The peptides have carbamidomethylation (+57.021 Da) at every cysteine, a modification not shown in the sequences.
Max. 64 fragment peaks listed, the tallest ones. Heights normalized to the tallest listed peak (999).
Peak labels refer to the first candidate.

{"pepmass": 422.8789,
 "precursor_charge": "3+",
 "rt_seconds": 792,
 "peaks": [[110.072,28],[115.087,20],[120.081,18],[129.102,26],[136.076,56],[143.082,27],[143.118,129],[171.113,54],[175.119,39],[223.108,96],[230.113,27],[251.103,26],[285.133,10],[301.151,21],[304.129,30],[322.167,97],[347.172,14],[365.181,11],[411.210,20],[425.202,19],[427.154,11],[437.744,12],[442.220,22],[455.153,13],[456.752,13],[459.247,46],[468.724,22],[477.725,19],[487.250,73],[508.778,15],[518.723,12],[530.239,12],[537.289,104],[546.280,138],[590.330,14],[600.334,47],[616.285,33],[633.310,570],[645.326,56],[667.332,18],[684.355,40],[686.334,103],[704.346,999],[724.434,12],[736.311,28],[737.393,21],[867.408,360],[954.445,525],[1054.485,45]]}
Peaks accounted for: 175.119 is y1, 459.247 is y3, 546.280 is y4, 633.310 is y5, 704.346 is y6, 867.408 is y7, 954.445 is y8, 477.725 is y8²⁺, 171.113 is b2, 442.220 is y3-NH3, 616.285 is y5-NH3, 686.334 is y6-H2O, 425.202 is y7-H2O²⁺, 468.724 is y8-H2O²⁺, 143.118 is a2, 115.087 is int. AA-CO, 143.082 is int. AA, 223.108 is int. SY-CO, 230.113 is int. AAS, 251.103 is int. SY, 285.133 is int. HF, 110.072 is immonium H, 120.081 is immonium F, 136.076 is immonium Y
Ranked matches:
1) AVAASYASSHFR, near certain
PTMs: none; Theoretical neutral mass: 1265.6153 Da; Error: -0.3 ppm; Intensity explained: 82%; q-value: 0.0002; Protein match: Uncharacterized protein (CHLRE_06g278221v5, A0A2K3DP79); Protein positions: 576-587; Neutral mass: 1265.615 Da

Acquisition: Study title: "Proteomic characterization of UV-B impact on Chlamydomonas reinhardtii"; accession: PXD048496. Sample: Chlamydomonas reinhardtii. The sample: material: cells, membrane-enriched pellet; treatment: UV-B; time: 16 h; medium: High Salt Medium. Peptides were generated by digestion with trypsin. Spectra were acquired on Q Exactive HF.